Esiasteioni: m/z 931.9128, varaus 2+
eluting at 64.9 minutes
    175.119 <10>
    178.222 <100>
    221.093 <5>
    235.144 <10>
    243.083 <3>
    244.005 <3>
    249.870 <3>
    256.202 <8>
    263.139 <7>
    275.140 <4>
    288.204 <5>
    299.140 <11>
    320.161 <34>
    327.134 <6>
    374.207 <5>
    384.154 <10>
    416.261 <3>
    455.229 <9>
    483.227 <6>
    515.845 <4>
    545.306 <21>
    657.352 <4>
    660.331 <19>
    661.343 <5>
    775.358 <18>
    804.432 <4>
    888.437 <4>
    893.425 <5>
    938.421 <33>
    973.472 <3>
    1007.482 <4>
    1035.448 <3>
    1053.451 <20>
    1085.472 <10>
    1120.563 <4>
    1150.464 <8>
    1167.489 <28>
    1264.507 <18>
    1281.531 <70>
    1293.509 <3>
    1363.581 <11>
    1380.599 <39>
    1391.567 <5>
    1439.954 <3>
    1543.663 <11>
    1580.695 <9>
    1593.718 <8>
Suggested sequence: VGYYVNNDYDDEQLR
How sure: near certain, 99%
Mods: none
Formula: C81H115N21O30
Monoisotopic mass: 1861.8119 Da
Precursor mass error: -0.4 ppm
Bond coverage: 12 of 14
Order not fixed by the main ion series: V1-Y3
Matched peaks: y1 (175.119), y2 (288.204), y3 (416.261), y4 (545.306), y5 (660.331), y6 (775.358), y7 (938.421), y8 (1053.451), y9 (1167.489), y10 (1281.531), y11 (1380.599), y12 (1543.663), b3 (320.161), b4 (483.227), y9-NH3 (1150.464), y10-NH3 (1264.507), y11-NH3 (1363.581), a4 (455.229), internal GY (221.093), internal YV-CO (235.144), internal YV (263.139), internal YY-CO (299.140), internal YY (327.134), internal GYY (384.154)

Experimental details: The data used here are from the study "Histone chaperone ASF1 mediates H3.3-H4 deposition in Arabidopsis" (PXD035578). This sample is of Arabidopsis thaliana origin. The proteins underwent trypsin digestion. The technique used to fragment the peptides was HCD.